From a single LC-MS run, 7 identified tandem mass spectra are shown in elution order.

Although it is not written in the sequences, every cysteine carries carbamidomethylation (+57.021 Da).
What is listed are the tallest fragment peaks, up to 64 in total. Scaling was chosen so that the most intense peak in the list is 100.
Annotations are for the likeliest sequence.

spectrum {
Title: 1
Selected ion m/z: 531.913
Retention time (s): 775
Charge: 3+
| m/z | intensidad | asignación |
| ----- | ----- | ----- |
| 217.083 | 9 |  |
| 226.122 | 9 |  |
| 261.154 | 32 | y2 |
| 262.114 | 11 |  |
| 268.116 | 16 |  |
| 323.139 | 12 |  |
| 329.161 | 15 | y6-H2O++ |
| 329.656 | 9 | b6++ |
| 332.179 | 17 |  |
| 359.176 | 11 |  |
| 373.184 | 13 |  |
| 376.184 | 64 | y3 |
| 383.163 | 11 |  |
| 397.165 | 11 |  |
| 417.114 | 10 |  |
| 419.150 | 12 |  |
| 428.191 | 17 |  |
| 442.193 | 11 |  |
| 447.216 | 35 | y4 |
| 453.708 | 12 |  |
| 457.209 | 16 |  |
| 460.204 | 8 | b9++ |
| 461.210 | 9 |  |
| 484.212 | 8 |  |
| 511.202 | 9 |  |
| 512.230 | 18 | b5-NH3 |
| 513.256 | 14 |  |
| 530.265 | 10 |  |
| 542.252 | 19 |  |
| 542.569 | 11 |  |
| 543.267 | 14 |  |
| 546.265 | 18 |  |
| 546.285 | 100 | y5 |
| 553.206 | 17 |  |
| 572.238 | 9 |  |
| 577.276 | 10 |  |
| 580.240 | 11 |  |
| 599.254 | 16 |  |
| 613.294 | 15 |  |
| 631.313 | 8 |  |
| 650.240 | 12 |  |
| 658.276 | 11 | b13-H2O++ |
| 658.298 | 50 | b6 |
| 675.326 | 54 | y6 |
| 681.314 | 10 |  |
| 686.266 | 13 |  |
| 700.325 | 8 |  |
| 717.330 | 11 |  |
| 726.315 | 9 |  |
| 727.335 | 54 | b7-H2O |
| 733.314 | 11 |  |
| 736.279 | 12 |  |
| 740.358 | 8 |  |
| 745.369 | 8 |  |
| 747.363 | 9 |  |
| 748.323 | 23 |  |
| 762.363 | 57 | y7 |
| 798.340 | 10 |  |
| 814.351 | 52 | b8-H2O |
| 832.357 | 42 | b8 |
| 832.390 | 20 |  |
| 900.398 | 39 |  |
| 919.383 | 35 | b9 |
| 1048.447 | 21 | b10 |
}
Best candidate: DGLKDESSSEVADNK 98%
Bond coverage: 7 of 14; Organism: Caulobacter vibrioides; Precursor neutral mass: 1592.717 Da

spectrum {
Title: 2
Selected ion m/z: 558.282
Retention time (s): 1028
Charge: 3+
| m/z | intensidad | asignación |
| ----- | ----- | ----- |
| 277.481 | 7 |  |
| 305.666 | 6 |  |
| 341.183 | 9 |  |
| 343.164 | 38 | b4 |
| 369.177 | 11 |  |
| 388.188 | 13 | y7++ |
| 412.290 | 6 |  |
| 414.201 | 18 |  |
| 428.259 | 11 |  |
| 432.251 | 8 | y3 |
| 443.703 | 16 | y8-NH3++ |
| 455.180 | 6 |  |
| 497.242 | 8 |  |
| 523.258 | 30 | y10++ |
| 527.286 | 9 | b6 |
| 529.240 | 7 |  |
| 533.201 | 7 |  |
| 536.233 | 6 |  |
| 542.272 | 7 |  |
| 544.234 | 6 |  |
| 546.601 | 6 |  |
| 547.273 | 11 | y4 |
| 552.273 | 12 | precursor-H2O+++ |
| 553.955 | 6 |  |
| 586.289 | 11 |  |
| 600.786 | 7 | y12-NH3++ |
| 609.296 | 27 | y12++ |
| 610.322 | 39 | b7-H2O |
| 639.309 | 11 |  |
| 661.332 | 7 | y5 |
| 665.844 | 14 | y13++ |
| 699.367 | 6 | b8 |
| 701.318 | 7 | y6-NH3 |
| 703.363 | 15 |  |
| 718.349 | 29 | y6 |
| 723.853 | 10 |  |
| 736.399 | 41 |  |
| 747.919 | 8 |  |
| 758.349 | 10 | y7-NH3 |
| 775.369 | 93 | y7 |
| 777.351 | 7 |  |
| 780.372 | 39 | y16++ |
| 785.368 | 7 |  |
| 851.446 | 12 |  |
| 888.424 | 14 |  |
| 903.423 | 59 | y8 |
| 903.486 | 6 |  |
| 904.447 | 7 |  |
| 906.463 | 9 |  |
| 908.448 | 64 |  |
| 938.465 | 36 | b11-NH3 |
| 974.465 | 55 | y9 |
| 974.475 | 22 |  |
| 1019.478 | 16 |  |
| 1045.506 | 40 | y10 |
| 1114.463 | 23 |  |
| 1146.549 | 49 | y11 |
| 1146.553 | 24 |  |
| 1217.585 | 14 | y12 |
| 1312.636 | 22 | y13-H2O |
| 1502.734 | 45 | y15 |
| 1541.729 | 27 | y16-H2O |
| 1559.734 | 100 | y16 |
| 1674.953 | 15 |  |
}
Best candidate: IGGDIATAAQGGNDEKR 99%
Bond coverage: 13 of 16; Organism: Caulobacter vibrioides; Precursor neutral mass: 1671.824 Da

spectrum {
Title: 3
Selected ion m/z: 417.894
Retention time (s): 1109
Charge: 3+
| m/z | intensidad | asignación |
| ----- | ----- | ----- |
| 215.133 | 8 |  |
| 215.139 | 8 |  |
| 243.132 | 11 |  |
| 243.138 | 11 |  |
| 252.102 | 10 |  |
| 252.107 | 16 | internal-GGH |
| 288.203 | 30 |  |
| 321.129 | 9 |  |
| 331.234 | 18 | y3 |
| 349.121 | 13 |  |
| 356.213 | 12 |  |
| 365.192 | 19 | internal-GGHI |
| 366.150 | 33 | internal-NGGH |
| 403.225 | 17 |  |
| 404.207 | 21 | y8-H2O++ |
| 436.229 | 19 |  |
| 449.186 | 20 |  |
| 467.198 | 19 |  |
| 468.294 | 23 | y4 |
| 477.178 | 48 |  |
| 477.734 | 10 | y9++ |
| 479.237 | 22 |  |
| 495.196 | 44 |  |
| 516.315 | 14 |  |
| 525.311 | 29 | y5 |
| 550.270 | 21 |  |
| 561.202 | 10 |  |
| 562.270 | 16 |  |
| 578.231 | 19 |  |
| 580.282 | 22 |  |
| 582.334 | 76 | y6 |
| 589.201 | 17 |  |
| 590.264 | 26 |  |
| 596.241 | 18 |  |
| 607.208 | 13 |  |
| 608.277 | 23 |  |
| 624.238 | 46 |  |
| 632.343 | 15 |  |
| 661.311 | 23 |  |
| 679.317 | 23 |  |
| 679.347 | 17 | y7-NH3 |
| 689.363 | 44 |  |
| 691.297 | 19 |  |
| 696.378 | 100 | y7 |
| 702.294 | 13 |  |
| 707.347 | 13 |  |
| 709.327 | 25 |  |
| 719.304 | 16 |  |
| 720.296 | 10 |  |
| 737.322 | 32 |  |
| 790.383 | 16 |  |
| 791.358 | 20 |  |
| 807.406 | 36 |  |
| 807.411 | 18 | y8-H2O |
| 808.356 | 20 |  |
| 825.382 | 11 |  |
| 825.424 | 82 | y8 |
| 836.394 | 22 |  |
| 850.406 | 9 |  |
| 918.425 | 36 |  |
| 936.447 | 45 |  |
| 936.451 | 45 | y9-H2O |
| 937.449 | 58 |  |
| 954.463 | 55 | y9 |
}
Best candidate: ALIEENGGHIAK 99%
Bond coverage: 7 of 11; Organism: Caulobacter vibrioides; Precursor neutral mass: 1250.660 Da

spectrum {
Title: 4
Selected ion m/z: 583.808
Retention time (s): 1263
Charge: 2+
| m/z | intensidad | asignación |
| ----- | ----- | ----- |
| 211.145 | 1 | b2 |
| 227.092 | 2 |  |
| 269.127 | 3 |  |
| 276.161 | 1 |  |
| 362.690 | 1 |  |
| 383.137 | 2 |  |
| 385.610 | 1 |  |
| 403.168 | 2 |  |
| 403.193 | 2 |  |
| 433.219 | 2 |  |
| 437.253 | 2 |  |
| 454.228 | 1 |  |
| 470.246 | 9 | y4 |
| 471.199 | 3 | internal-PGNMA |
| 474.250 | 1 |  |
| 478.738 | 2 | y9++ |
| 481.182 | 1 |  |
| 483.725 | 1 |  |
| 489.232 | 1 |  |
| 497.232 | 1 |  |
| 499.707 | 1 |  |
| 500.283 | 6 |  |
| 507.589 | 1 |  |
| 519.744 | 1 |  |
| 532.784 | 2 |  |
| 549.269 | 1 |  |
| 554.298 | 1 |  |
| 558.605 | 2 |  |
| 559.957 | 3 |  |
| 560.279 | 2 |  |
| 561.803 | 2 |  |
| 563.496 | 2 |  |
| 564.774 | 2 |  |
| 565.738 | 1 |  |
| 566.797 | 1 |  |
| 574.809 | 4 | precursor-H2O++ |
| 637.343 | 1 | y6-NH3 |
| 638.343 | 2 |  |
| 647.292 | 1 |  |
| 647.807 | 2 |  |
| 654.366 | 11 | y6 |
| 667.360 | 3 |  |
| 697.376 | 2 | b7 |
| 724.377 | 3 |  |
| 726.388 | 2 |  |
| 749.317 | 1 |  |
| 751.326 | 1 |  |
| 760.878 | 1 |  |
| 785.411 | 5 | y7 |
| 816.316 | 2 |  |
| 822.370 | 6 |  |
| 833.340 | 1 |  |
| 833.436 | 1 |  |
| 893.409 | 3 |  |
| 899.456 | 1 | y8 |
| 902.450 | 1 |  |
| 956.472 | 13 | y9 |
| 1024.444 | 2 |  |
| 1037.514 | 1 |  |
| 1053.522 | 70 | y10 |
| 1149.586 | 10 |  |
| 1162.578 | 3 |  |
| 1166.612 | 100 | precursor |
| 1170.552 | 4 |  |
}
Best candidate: LPGNMAIGHTR 99%
Bond coverage: 6 of 10; Organism: Caulobacter vibrioides; Precursor neutral mass: 1165.601 Da

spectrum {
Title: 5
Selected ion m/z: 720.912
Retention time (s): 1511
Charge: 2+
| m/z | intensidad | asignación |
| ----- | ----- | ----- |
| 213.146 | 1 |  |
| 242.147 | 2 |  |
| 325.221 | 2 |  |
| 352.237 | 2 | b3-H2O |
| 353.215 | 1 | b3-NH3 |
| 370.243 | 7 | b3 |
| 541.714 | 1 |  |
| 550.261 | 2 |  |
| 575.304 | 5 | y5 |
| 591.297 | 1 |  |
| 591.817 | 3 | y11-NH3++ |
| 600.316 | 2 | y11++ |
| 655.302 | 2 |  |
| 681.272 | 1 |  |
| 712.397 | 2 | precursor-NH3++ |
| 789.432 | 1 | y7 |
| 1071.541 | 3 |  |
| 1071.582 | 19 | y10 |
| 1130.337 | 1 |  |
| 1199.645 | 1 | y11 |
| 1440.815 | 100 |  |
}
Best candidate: KIQPGQTLTLADR 90%
Bond coverage: 4 of 12; Organism: Caulobacter vibrioides; Precursor neutral mass: 1439.809 Da

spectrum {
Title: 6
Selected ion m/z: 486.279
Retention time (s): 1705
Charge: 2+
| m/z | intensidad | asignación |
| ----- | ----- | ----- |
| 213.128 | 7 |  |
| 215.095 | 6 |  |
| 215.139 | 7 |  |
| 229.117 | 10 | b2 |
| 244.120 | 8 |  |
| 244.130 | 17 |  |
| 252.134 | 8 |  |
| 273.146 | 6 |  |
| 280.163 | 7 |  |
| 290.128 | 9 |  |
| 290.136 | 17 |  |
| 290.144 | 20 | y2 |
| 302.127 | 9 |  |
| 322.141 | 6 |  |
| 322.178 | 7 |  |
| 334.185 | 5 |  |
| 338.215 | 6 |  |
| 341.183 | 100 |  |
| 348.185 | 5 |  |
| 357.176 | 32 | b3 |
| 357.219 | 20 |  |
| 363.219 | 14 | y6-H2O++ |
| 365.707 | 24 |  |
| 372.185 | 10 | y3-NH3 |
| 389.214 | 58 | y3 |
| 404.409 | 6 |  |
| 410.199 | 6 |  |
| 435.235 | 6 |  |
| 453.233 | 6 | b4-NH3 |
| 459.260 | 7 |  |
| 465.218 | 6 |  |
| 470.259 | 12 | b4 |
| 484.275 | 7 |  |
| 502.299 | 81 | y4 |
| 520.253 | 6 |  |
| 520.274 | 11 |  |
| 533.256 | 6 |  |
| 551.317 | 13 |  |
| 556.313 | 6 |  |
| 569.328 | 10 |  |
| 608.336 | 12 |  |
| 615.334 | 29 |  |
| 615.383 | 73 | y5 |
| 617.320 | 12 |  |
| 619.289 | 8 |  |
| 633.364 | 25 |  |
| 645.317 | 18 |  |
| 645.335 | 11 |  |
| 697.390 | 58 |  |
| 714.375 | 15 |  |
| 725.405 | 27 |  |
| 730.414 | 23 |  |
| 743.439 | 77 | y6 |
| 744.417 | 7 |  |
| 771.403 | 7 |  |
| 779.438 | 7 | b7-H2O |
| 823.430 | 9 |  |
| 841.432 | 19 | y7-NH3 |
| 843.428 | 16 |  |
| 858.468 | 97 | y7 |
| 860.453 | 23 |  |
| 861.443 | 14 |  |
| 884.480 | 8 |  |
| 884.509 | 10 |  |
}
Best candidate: IDQLLVDR 99%
Bond coverage: 6 of 7; Organism: Caulobacter vibrioides; Precursor neutral mass: 970.543 Da
Likely interfering peptide: IYKLDPPGA (2+, m/z 487.27): y3 (244.130) | y4 (341.183) | y7 (697.390) | b6 (730.414) | y8 (860.453) | b8 (884.480)

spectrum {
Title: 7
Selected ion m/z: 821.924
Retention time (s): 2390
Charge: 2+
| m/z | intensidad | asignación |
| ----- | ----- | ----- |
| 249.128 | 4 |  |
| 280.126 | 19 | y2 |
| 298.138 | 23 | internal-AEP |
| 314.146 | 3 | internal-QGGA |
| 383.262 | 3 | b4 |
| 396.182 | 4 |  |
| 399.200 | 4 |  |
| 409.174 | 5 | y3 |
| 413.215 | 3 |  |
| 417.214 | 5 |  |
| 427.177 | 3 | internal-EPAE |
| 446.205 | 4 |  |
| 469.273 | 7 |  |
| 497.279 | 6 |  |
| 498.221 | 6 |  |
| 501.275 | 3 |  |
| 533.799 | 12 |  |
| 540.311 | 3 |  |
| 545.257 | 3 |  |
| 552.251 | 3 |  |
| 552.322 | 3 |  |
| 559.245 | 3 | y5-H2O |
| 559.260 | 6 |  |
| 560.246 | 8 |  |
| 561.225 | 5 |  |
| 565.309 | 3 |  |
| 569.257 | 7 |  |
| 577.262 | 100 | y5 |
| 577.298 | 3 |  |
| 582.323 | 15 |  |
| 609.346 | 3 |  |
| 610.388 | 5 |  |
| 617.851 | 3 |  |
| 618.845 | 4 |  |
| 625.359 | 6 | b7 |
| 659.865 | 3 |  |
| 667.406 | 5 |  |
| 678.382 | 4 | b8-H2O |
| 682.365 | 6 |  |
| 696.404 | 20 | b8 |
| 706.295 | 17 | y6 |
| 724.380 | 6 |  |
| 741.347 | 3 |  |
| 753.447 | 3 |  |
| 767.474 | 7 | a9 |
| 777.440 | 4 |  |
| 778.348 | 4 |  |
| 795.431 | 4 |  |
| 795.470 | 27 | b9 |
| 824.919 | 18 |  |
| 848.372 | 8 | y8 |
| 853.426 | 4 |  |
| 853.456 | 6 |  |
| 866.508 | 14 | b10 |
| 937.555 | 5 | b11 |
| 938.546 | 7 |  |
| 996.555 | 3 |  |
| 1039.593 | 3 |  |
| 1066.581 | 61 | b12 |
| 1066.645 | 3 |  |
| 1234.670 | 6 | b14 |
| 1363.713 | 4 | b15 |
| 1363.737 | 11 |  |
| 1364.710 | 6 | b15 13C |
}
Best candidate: IVLGQGGAVAAEPAEFN 99%
Bond coverage: 9 of 16; Organism: Caulobacter vibrioides; Precursor neutral mass: 1641.833 Da

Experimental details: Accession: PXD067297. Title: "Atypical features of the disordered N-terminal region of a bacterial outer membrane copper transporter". Sample origin: Caulobacter vibrioides NA1000. Peptides were produced with trypsin as the protease. The spectra were recorded on timsTOF Pro.